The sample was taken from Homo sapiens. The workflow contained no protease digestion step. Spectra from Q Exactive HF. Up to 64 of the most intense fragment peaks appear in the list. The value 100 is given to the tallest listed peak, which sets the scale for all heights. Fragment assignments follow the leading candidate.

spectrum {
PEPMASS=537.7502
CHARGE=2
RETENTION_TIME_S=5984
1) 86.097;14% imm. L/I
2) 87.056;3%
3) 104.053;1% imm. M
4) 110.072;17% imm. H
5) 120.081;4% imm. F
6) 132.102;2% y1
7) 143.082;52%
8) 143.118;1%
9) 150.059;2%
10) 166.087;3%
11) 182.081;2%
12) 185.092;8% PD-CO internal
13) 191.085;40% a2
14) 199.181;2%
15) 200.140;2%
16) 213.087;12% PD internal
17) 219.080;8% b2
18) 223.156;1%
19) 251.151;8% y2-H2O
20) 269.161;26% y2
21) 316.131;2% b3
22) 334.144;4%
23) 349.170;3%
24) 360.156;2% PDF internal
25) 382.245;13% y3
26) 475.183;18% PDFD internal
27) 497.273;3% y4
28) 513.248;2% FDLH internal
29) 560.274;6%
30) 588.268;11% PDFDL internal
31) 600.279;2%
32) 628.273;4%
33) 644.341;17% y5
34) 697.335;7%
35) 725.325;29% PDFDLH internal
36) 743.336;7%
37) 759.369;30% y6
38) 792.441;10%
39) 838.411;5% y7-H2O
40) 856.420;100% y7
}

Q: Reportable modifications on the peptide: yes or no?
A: Negative.

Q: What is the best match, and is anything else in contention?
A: SMPDFDLHL
Estimated probability: 99%
Competing matches: none found

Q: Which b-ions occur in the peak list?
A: b2 and b3.

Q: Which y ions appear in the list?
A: y1, y2, y3, y4, y5, y6 and y7.

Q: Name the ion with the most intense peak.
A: mz=856.420; ion=y7; description=the last 7 residues (PDFDLHL), charge 1+

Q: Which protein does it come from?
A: Neuroblast differentiation-associated protein AHNAK (AHNAK, Q09666), residues 2580 to 2588.